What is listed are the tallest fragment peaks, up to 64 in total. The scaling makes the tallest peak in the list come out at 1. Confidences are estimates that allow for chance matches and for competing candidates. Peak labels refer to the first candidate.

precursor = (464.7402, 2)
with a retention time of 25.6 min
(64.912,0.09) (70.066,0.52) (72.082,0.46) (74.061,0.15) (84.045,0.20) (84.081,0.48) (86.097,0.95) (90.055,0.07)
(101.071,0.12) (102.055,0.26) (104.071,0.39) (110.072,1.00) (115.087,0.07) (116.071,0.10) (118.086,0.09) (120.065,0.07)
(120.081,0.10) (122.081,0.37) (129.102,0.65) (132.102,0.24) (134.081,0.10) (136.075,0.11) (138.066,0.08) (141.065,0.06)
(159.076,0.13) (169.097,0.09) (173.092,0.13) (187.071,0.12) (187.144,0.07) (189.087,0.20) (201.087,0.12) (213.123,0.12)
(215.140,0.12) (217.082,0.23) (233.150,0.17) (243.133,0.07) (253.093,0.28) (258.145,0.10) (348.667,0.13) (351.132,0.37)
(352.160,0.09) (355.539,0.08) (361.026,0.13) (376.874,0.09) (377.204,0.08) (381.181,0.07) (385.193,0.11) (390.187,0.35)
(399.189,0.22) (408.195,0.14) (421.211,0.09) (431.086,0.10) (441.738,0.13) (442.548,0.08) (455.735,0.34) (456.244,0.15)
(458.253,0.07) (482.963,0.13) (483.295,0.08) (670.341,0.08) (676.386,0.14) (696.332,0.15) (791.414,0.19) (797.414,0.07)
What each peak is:
72.08	immonium V
74.06	immonium T
84.08	immonium K-17
86.10	immonium L/I
110.07	immonium H
132.10	y(1)
215.14	y(2)-18
233.15	y(2)
253.09	b(2)
348.67	b(6)^2+
352.16	b(3)
390.19	b(7)-18^2+
399.19	b(7)^2+
455.74	precursor-18^2+
676.39	y(6)
696.33	b(6)
791.41	y(7)
Possible sequences:
1) HDVKTDTL [very strong, 99%]
Mods: none
Molecular formula: C39H65N11O15
Calculated mass: 927.4662 Da
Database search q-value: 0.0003
Species: Homo sapiens
Precursor neutral mass: 927.466 Da

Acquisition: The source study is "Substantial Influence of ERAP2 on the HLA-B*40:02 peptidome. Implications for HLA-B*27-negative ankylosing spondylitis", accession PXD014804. This sample is of Homo sapiens origin. HLA class I peptides immunopurified from 1x10^9 cells with W6/32 antibody, eluted with 1% TFA, 5 kDa filtered; Reprosil C18-Aqua capillary column, 180 min 7-40% acetonitrile gradient, Q Exactive Plus data-dependent MS/MS. Sample conditions: strain: HMy2.C1R transfected with HLA-B*40:02; material: B lymphoblastoid cells; extract: HLA class I-bound peptides (W6/32 immunoaffinity, acid elution). No digest: the peptides were measured without adding a protease. Fragmentation | HCD.